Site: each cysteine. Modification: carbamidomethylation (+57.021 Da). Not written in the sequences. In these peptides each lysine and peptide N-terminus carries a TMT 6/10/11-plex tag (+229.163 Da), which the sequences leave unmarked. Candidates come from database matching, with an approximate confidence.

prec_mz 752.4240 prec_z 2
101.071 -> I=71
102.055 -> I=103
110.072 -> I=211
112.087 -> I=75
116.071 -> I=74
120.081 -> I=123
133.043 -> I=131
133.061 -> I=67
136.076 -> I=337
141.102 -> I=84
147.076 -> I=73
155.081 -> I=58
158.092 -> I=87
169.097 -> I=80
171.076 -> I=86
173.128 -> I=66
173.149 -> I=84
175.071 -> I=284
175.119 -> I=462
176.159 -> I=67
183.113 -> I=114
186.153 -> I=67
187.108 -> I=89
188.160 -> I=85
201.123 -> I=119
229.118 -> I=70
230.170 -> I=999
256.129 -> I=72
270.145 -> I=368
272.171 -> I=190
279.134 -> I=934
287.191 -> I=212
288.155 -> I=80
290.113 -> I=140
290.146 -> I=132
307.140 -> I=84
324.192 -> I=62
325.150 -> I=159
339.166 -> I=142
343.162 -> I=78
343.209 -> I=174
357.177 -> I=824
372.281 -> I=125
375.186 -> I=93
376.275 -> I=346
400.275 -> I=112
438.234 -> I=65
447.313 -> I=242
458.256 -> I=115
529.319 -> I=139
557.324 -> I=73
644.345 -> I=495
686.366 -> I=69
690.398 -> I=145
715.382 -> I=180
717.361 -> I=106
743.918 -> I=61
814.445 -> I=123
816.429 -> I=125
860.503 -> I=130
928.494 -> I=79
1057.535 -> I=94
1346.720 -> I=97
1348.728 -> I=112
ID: GLEDAVNEAK (99%)
Modified residues: only the fixed ones; Molecular formula: C59[13C]8H112N14[15N]2O22; Monoisotopic mass: 1502.8346 Da; Explained intensity: 34%; Bond coverage: 9 of 9; Protein match: Collagen alpha-1(VI) chain (COL6A1, P12109); Measured neutral mass: 1502.833 Da; Cleavage: one end was not made by the enzyme
Matched peaks:
  230.170 tag ion
  644.345 b4
  376.275 y1
  447.313 y2
  287.191 b1
  715.382 b5
  325.150 VNE-H2O internal
  690.398 y4
  529.319 b3
  860.503 y6
  372.281 a2
  814.445 b6
  400.275 b2
  102.055 imm. E
  1057.535 b8
  928.494 b7
  343.162 VNE internal

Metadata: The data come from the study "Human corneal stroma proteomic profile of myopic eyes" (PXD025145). Taxon: Homo sapiens. Lenticule stroma pooled, SDT lysis, FASP trypsin digestion, TMT labelling (6 channels), high-pH reversed-phase fractionation; nano-LC C18, Q Exactive positive mode, data-dependent top-10 HCD. Recorded for this sample: run type: fraction series; material: corneal stroma tissue (surgical lenticule); clinical group: myopia; tmt channels: low myopia (3 pools) and high myopia (3 pools); fraction: fraction 2. Proteolytic enzyme: trypsin. Which instrument and fragmentation? Q Exactive and HCD.